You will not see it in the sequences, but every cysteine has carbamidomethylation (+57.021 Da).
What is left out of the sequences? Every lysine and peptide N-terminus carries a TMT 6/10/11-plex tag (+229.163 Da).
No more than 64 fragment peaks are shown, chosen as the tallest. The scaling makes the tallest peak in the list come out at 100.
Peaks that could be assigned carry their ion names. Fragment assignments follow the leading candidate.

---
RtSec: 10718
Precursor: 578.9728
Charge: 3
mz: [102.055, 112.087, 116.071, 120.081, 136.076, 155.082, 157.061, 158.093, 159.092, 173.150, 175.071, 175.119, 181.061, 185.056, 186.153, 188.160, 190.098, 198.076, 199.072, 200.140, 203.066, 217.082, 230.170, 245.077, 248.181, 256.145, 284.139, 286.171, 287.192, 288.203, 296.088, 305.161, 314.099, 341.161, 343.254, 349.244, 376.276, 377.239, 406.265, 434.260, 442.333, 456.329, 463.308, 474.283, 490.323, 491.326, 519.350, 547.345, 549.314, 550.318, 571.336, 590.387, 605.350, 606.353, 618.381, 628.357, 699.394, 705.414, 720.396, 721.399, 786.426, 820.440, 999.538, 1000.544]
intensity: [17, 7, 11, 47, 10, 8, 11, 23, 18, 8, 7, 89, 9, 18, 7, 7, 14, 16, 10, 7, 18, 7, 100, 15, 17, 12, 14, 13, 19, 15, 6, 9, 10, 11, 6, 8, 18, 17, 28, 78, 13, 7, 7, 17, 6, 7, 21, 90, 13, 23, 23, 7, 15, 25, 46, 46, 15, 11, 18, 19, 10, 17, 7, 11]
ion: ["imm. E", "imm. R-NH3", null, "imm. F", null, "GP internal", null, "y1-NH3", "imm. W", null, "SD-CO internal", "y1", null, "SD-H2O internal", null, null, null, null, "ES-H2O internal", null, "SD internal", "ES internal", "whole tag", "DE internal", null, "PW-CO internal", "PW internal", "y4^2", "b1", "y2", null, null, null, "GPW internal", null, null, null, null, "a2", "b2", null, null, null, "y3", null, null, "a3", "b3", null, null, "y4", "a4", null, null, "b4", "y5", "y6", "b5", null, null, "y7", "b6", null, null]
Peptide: GFLASDESAGPWLR
Est. probability: 0.99
Chemical formula: C76[13C]4H120N19[15N]O23
Calculated monoisotopic mass: 1733.8940 Da
Share of listed intensity explained: 71%
Bond coverage: 13 of 13
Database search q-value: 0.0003

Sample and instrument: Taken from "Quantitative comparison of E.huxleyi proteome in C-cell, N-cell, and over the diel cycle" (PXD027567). The sample comes from Emiliania huxleyi. Digestion enzyme: trypsin. Instrument: Q Exactive HF, HCD.